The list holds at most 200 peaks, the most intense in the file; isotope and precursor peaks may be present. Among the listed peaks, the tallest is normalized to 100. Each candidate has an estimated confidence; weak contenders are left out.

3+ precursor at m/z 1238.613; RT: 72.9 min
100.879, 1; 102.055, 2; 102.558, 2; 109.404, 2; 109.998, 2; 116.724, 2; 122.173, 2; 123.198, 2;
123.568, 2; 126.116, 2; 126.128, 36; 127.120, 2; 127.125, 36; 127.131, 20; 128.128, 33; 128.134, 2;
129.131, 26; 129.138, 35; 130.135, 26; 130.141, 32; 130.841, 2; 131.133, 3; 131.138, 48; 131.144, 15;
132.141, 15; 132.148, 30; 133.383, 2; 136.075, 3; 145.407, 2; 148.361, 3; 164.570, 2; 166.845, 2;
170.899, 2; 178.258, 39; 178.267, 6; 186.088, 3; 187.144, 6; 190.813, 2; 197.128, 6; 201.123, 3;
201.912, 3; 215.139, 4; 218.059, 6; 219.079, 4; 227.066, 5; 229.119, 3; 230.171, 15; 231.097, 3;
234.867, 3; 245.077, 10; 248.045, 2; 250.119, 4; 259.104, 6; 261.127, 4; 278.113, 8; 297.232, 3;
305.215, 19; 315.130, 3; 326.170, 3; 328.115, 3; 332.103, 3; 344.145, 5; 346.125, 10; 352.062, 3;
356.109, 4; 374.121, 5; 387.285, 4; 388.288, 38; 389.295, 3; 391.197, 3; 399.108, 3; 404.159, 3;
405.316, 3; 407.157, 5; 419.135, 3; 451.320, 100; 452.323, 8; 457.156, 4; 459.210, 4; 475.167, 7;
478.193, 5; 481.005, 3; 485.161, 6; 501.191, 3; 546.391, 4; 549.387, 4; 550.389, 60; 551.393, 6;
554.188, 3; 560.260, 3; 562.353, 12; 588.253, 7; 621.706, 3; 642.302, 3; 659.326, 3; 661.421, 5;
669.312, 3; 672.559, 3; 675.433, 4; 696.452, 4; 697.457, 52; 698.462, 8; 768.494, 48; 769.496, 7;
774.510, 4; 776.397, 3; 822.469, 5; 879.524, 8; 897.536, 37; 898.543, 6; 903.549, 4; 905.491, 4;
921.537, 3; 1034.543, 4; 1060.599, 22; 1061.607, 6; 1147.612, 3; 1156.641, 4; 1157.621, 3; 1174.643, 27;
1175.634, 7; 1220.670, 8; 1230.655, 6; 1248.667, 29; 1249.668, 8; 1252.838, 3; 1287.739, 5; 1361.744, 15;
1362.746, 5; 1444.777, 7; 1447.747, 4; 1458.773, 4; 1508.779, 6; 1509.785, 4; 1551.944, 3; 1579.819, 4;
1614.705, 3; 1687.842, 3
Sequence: LTEDEVEK(tmtpro)LM(ox)AGQEDSNGC(cam)INYEAFVK(tmtpro) [0.99]
Modified residues: a TMTpro tag on K8, oxidation on M10, carbamidomethylation on C19 and a TMTpro tag on K27
Monoisotopic mass: 3712.8097 Da
Matched intensity: 82%
Bonds covered: 16 of 26
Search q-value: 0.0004
Protein: Myosin light chain 3 (Myl3, P09542)
Residues: 173-199
Assigned peaks:
* 102.055 = immonium E
* 126.116 = tag reporter
* 126.128 = tag reporter
* 127.120 = tag reporter
* 127.125 = tag reporter
* 127.131 = tag reporter
* 128.128 = tag reporter
* 128.134 = tag reporter
* 129.131 = tag reporter
* 129.138 = tag reporter
* 130.135 = tag reporter
* 130.141 = tag reporter
* 131.133 = tag reporter
* 131.138 = tag reporter
* 131.144 = tag reporter
* 132.141 = tag reporter
* 132.148 = tag reporter
* 136.075 = immonium Y
* 186.088 = int(GQ)
* 187.144 = a2
* 197.128 = b2-H2O
* 201.123 = int(EV-CO)
* 215.139 = b2
* 218.059 = int(GC(cam))
* 219.079 = int(M(ox)A)
* 227.066 = int(ED-H2O)
* 229.119 = int(EV)
* 231.097 = int(TE)
* 245.077 = int(ED)
* 250.119 = int(NY-CO)
* 259.104 = int(SNG)
* 261.127 = int(LM(ox))
* 278.113 = int(NY)
* 305.215 = whole tag
* 315.130 = int(GQE)
* 326.170 = b3-H2O
* 328.115 = int(TED-H2O)
* 332.103 = int(NGC(cam))
* 344.145 = int(DEV)
* 346.125 = int(TED)
* 356.109 = int(EDE-H2O)
* 374.121 = int(EDE)
* 391.197 = int(INY)
* 404.159 = int(M(ox)AGQ)
* 407.157 = int(NYE)
* 419.135 = int(SNGC(cam))
* 451.320 = y1
* 452.323 = y1 iso1
* 459.210 = b4
* 475.167 = int(TEDE)
* 478.193 = int(NYEA)
* 546.391 = int(K(tmtpro)L)
* 550.389 = y2
* 551.393 = y2 iso1
* 560.260 = a5
* 562.353 = int(EK(tmtpro))
* 588.253 = b5
* 661.421 = int(VEK(tmtpro))
* 669.312 = b6-H2O
* 675.433 = int(EK(tmtpro)L)
* 697.457 = y3
* 698.462 = y3 iso1
* 768.494 = y4
* 769.496 = y4 iso1
* 774.510 = int(VEK(tmtpro)L)
* 822.469 = int(EK(tmtpro)LM(ox))
* 879.524 = y5-H2O
* 897.536 = y5
* 898.543 = y5 iso1
* 1060.599 = y6
* 1061.607 = y6 iso1
* 1156.641 = y7-H2O
* 1157.621 = y7-NH3
* 1174.643 = y7
* 1220.670 = a8
* 1230.655 = b8-H2O
* 1248.667 = b8
* 1249.668 = b8 iso1
* 1287.739 = y8
* 1361.744 = b9
* 1362.746 = b9 iso1
* 1444.777 = b10-CH4SO
* 1447.747 = y9
* 1508.779 = b10
* 1509.785 = b10 iso1
* 1579.819 = b11
* 1687.842 = y12-H2O

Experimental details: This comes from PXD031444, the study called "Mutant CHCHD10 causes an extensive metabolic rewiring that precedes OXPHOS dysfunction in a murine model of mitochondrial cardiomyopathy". Source organism: Mus musculus. The sample: material: heart. Proteins were digested with trypsin. How were the spectra acquired? On Orbitrap Fusion Lumos, using HCD.